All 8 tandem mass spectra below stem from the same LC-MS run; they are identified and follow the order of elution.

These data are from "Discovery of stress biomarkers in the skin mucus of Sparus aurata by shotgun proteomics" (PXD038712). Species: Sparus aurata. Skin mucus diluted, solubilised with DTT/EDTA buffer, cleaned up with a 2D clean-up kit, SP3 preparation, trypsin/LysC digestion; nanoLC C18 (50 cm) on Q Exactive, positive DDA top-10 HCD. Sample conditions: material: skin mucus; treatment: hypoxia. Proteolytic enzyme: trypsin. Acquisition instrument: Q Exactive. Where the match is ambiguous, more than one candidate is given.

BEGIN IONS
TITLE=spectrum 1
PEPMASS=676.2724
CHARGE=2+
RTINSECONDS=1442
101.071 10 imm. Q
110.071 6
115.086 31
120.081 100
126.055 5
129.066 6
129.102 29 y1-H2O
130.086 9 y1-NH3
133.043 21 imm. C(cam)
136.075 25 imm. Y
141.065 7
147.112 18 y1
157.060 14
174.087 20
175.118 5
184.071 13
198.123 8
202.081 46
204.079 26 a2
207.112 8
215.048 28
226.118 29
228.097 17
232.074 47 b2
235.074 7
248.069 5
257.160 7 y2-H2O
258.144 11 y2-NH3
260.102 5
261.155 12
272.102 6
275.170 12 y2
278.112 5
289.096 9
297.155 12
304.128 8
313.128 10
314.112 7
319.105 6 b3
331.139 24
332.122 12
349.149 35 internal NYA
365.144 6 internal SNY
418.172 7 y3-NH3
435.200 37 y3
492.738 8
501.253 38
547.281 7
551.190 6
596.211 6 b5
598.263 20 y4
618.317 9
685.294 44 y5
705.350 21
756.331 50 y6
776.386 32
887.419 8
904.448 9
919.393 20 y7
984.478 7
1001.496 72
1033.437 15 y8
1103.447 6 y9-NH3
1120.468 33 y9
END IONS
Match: AC(+57.02)SNYASYC(+57.02)QK
Confidence in the match: 99%
Not ruled out: none in contention
PTMs: carbamidomethylation on C2 and carbamidomethylation on C9; Formula: C55H82N16O20S2; Error: -2.2 ppm; Explained intensity: 42%; Backbone bonds with an ion: 9 of 10; Source protein: Phosphatidylcholine transfer protein (PCTP, A0A671X597); Organism: Sparus aurata; Stretches of unproven order: A1-C2

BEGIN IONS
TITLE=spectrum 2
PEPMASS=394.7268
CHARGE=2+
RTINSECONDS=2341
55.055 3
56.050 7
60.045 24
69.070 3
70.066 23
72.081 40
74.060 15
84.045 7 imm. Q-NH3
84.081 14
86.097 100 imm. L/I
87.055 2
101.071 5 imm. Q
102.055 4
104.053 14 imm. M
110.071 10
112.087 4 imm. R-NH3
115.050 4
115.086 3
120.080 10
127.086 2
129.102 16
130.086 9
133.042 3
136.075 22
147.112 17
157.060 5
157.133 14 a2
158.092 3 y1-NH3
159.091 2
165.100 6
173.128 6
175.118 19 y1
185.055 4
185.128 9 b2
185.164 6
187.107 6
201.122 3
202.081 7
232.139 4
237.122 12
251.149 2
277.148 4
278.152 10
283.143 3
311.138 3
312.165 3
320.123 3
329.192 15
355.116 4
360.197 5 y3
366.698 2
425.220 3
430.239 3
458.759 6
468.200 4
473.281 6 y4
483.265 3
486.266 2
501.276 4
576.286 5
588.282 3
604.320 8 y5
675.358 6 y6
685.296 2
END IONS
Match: IAMLGQR
Confidence in the match: 99%
Not ruled out: none in contention
PTMs: none; Formula: C33H61N11O9S; Error: +2.0 ppm; Explained intensity: 35%; Backbone bonds with an ion: 5 of 6; Stretches of unproven order: G5-Q6

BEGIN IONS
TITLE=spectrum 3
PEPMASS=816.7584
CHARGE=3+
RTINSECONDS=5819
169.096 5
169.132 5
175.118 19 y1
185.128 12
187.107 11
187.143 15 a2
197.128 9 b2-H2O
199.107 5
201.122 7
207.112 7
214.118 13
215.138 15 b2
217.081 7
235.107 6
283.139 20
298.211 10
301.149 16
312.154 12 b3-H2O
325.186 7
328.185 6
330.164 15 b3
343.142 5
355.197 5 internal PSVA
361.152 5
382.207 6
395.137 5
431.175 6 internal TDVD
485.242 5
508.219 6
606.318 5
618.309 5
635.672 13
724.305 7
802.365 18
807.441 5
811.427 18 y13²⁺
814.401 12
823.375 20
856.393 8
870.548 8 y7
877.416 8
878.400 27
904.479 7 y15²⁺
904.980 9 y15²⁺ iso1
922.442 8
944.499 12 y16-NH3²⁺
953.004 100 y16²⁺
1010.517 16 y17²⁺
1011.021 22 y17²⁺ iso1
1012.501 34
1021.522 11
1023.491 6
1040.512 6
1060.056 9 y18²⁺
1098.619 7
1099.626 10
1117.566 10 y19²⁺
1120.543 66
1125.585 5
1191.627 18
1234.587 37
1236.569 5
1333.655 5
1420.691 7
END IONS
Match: LTDVDPSVAQHYHDILLEARR
Confidence in the match: 90%
Not ruled out: none in contention
PTMs: none; Formula: C107H170N32O34; Error: -1.0 ppm; Explained intensity: 37%; Backbone bonds with an ion: 8 of 20; Source protein: IQ motif containing GTPase activating protein 1 (IQGAP1, A0A671W2W0); Organism: Sparus aurata; Stretches of unproven order: L1-T2, S7-V8, A9-D14, I15-R20
Probably mixed in: VNSVNPTVVMTEMGR, 2+, precursor 817.40. Ions: b2 214.118, b3 301.149, y6 724.305, y7 823.375, y8 922.442, y9 1023.491, y10 1120.543, y11 1234.587, y12 1333.655, y13 1420.691

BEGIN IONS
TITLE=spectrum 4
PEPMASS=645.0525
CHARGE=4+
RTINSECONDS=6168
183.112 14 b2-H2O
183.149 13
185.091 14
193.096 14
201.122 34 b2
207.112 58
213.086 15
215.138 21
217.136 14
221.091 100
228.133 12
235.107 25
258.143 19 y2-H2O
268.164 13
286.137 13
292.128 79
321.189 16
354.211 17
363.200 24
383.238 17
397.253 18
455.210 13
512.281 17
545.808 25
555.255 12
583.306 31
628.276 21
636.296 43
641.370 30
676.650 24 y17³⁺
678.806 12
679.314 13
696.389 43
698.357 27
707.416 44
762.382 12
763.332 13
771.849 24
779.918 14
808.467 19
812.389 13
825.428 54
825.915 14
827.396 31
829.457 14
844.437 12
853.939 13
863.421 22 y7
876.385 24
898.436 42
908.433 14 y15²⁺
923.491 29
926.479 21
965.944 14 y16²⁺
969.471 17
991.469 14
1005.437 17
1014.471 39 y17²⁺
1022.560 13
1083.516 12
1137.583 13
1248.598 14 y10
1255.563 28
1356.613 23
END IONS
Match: LSFSDPDTDTHIHTFTHTFTEK
Confidence in the match: 90%
Not ruled out: none in contention
PTMs: none; Formula: C115H165N29O39; Error: -0.4 ppm; Explained intensity: 13%; Backbone bonds with an ion: 6 of 21; Stretches of unproven order: L1-S2, F3-D5, T8-I12, H13-F15, T16-K22
Probably mixed in: KPEIDIETPAVNMDVDTPNIHVK, 4+, precursor 644.58. Ions: y3 383.238, b5 583.306, b6 696.389, y6 707.416, y7 808.467, b7 825.428, y8 923.491, b8 926.479, y9 1022.560, y10 1137.583

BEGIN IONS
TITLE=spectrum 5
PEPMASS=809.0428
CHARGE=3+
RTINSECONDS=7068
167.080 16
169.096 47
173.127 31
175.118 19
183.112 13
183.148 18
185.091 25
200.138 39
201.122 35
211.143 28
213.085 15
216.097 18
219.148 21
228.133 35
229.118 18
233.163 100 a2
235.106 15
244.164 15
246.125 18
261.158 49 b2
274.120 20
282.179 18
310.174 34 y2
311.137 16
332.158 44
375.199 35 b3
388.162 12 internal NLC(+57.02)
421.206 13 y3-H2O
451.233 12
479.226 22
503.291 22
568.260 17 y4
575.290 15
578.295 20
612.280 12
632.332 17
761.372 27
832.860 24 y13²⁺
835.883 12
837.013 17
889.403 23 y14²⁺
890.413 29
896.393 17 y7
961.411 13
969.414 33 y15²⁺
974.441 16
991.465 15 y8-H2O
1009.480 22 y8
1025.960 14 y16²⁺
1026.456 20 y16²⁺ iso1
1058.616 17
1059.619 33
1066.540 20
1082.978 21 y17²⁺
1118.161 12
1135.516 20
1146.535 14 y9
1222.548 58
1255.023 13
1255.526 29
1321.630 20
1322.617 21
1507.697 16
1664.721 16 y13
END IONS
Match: FLNLC(+57.02)IC(+57.02)QETHLDNVEEYK
Confidence in the match: 99%
Not ruled out: none in contention
PTMs: carbamidomethylation on C5 and carbamidomethylation on C7; Formula: C105H161N27O35S2; Error: -1.0 ppm; Explained intensity: 32%; Backbone bonds with an ion: 10 of 18; Source protein: Envoplakin a (evpla, A0A671YGU6); Organism: Sparus aurata; Stretches of unproven order: F1-L2, C7-T10, D13-V15, Y18-K19
Probably mixed in: IPAYFVTVNDPSVKPGEDMDGHYWVSGSTEEEAREK, 5+, precursor 808.78. Ions: b2 211.143, b3 282.179, y4 503.291, y5 632.332, y6 761.372, y7 890.413, y10 1135.516, y11 1222.548, y13 1507.697

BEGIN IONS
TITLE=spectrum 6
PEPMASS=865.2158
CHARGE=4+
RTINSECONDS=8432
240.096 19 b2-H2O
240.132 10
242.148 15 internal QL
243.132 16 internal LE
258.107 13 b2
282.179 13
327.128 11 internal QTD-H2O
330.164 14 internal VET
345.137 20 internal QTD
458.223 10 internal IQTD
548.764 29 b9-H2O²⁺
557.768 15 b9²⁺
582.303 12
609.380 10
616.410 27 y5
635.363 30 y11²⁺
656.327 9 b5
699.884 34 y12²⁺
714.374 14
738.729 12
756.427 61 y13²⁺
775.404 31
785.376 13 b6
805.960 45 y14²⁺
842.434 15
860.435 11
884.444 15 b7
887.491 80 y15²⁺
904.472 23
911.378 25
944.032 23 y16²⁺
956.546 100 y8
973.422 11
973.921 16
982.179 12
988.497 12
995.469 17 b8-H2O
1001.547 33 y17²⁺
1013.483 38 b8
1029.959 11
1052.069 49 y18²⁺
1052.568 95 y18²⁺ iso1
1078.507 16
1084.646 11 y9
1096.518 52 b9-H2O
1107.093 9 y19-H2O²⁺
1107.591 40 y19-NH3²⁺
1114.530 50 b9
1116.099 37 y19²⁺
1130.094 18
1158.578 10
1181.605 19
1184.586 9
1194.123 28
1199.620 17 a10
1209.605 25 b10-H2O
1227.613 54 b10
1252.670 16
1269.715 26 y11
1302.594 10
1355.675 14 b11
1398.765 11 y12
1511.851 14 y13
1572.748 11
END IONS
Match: EQLEREVETIQTDIYVLEGQKPQDTIVKR
Confidence in the match: 90%
Not ruled out: none in contention
PTMs: none; Formula: C150H249N41O52; Error: +7.0 ppm; Explained intensity: 76%; Backbone bonds with an ion: 18 of 28; Source protein: Periplakin (PPL, A0A671V0I1); Organism: Sparus aurata; Stretches of unproven order: E1-Q2, L3-R5, G19-Q20, P22-D24, T25-R29

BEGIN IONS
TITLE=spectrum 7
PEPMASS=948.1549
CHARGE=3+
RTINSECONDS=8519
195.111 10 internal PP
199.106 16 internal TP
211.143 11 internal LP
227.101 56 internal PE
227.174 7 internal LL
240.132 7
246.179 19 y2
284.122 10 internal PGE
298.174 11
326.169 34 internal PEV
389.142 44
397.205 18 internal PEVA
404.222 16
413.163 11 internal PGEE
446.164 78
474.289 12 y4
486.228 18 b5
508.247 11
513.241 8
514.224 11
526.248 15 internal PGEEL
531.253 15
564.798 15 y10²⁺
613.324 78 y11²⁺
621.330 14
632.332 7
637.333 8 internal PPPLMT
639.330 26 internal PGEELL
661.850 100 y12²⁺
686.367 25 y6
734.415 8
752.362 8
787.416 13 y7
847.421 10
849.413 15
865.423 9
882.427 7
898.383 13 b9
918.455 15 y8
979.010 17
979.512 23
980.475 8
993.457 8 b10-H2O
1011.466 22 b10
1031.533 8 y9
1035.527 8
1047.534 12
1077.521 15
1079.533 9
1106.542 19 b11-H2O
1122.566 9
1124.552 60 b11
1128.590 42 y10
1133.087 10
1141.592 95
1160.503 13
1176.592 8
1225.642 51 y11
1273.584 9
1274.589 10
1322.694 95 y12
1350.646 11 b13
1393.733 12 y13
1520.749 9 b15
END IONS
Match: ATGQQPGEELLPEVAPPPLMTPDVEVK
Confidence in the match: 99%
Not ruled out: none in contention
PTMs: none; Formula: C126H204N30O42S; Error: -1.5 ppm; Explained intensity: 62%; Backbone bonds with an ion: 15 of 26; Source protein: Ubiquitin carboxyl-terminal hydrolase (USP5, A0A671YHY2); Organism: Sparus aurata; Stretches of unproven order: A1-Q5, P6-E9, P12-E13, P22-D23, V24-E25, V26-K27

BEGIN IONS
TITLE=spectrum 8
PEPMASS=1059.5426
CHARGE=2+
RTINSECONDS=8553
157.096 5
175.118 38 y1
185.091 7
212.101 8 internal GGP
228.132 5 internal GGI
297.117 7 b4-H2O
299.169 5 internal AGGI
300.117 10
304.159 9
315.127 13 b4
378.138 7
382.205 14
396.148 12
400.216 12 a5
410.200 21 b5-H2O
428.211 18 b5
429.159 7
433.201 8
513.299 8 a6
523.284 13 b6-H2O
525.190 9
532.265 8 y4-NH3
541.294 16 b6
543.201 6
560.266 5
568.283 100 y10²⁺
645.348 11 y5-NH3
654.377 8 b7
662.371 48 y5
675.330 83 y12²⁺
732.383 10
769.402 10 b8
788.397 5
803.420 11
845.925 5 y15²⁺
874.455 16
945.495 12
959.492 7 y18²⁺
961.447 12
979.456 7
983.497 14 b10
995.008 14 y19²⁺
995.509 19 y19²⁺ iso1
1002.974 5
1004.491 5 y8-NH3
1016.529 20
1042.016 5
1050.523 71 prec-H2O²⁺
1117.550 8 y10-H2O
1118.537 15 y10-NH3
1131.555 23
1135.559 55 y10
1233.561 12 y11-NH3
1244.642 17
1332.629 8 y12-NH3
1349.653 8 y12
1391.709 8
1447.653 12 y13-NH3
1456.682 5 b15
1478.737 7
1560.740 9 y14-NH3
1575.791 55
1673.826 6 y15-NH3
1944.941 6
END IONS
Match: EAGGILLDVDGGPFDLMSRR
Confidence in the match: 90%
Not ruled out: none in contention
PTMs: none; Formula: C91H148N26O30S; Error: +6.2 ppm; Explained intensity: 69%; Backbone bonds with an ion: 10 of 19; Source protein: Inositol-1-monophosphatase (LOC115570187, A0A671WGG2); Organism: Sparus aurata; Stretches of unproven order: V9-D10, G11-D15, L16-R19